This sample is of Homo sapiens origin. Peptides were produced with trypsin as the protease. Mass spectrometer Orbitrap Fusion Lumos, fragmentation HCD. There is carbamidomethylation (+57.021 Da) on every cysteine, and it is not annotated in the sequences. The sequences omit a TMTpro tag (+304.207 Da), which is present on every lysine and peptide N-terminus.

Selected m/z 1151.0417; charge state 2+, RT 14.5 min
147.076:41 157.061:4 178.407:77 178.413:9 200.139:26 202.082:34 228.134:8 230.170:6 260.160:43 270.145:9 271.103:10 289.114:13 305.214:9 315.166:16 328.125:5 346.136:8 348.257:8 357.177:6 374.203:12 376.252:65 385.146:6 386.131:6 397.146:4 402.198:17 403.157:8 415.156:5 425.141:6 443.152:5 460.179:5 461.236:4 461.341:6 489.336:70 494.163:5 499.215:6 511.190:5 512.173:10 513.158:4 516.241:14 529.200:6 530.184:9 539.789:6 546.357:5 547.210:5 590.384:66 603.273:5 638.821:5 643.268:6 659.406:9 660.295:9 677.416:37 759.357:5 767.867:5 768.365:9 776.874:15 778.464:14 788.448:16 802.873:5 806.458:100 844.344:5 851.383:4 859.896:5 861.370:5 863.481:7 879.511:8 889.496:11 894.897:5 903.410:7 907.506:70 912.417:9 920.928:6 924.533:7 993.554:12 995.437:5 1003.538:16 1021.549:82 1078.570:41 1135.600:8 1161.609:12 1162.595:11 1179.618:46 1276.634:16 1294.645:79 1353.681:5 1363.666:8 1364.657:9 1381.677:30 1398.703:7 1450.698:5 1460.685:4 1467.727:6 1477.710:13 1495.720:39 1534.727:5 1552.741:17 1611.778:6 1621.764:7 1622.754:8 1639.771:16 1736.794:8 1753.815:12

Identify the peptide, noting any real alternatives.
ALTSETNGTDSNGSNSSNIQ
Reliability: 0.99

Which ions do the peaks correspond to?
y1 (147.076); int(NI-CO) (200.139); int(SN) (202.082); int(NI) (228.134); y2 (260.160); int(SNS-H2O) (271.103); int(SNS) (289.114); intact tag (305.214); int(SNI) (315.166); int(SNGS) (346.136); a1 (348.257); y3-NH3 (357.177); y3 (374.203); b1 (376.252); int(SSNI) (402.198); int(NSSN) (403.157); y4 (461.236); a2 (461.341); b2 (489.336); b3 (590.384); b4-H2O (659.406); b4 (677.416); a5 (778.464); b5-H2O (788.448); b5 (806.458); a6 (879.511); b6-H2O (889.496); b6 (907.506); a7 (993.554); b7-H2O (1003.538); b7 (1021.549); b8 (1078.570); b9-H2O (1161.609); b9-NH3 (1162.595); b9 (1179.618); b10-H2O (1276.634); b10 (1294.645); a11 (1353.681); b11-H2O (1363.666); b11-NH3 (1364.657); b11 (1381.677); a12 (1467.727); b12-H2O (1477.710); b12 (1495.720); b13-H2O (1534.727); b13 (1552.741); a14 (1611.778); b14-H2O (1621.764); b14-NH3 (1622.754); b14 (1639.771); b15-NH3 (1736.794); b15 (1753.815)

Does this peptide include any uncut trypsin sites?
Zero missed sites.

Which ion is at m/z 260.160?
Assignment for m/z 260.160: y2, i.e. the last 2 residues (IQ), charge 1+.

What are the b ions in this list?
b1, b2, b3, b4, b5, b6, b7, b8, b9, b10, b11, b12, b13, b14 and b15.

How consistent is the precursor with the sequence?
The deviation from the calculated m/z of 1151.0417 is 0.0 ppm.